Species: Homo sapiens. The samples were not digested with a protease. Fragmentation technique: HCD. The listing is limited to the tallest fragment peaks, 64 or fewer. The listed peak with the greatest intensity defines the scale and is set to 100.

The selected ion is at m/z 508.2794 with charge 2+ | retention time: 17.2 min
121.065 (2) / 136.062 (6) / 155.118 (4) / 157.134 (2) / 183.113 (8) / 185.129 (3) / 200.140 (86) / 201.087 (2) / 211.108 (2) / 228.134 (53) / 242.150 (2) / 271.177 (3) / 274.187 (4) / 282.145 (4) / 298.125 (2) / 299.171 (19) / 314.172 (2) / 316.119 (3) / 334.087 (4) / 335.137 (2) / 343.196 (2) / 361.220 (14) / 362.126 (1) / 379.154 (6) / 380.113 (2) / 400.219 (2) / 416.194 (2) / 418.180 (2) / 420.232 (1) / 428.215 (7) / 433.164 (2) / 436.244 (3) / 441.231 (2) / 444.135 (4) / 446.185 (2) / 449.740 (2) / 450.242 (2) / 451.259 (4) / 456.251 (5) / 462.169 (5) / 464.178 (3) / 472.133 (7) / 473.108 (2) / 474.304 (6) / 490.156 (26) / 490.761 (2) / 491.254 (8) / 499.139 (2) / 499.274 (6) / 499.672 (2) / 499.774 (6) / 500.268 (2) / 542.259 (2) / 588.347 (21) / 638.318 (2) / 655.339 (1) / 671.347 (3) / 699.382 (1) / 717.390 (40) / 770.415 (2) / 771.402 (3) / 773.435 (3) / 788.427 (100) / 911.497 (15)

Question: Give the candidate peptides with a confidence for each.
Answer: NLAENISRV 99%

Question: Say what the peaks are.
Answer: 788.427 y7; 200.140 a2; 228.134 b2; 717.390 y6; 588.347 y5; 299.171 b3; 361.220 y3; 428.215 b4; 474.304 y4; 499.774 p-H2O++ 13C; 499.274 p-H2O++; 451.259 y8++; 274.187 y2; 282.145 b3-NH3; 771.402 y7-NH3; 271.177 a3; 185.129 internal LA; 201.087 internal AE; 450.242 b8++ 13C; 770.415 y7-H2O; 157.134 internal LA-CO; 400.219 a4; 449.740 b8++; 211.108 b2-NH3; 441.231 b8-NH3++; 542.259 b5; 638.318 b6-NH3; 314.172 internal LAE; 699.382 y6-H2O; 655.339 b6

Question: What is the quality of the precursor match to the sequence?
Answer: Error -1.5 ppm vs. calculated m/z 508.2802.

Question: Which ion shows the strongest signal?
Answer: That peak, m/z 788.427, is y7: the last 7 residues (AENISRV), charge 1+.

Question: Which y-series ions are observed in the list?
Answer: y2, y3, y4, y5, y6, y7 and y8.

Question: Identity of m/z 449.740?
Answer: The ion at m/z 449.740 is b8++, corresponding to the first 8 residues (NLAENISR), charge 2+.